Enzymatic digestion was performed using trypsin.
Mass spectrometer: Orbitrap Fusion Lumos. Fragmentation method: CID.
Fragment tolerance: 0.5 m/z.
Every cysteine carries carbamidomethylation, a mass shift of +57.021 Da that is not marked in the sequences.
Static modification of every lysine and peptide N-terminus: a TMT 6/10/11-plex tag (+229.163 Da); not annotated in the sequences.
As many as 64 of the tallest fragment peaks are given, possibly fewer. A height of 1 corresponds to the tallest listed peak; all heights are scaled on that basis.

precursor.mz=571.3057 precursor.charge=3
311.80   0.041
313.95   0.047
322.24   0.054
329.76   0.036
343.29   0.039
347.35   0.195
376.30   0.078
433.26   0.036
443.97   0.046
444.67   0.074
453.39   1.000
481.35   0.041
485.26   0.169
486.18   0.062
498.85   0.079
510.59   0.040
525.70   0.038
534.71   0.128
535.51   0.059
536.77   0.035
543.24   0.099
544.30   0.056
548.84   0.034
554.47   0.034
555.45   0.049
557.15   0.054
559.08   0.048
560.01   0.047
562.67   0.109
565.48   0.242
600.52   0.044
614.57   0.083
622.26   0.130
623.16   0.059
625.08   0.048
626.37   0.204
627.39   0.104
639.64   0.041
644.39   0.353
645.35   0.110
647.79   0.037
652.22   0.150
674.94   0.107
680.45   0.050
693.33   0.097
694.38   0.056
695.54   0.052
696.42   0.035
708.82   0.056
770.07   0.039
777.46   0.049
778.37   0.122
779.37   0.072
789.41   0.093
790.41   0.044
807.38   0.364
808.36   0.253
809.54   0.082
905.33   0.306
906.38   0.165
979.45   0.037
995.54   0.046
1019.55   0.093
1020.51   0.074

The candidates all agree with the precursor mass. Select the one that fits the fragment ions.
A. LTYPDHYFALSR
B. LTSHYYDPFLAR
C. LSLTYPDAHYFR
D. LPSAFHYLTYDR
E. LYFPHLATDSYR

Answer: C

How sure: 99%
Assigned peaks:
322.24  y2
485.26  y3
622.26  y4
693.33  y5
347.35  y5^2
905.33  y7
453.39  y7^2
534.71  y8^2
343.29  b1
543.24  b3
644.39  b4
807.38  b5
1019.55  b7
614.57  b9^2
626.37  b4-18
789.41  b5-18
565.48  precursor-18^3
486.18  y3 M+1
623.16  y4 M+1
627.39  b4-18 M+1
645.35  b4 M+1
694.38  y5 M+1
790.41  b5-18 M+1
906.38  y7 M+1
1020.51  b7 M+1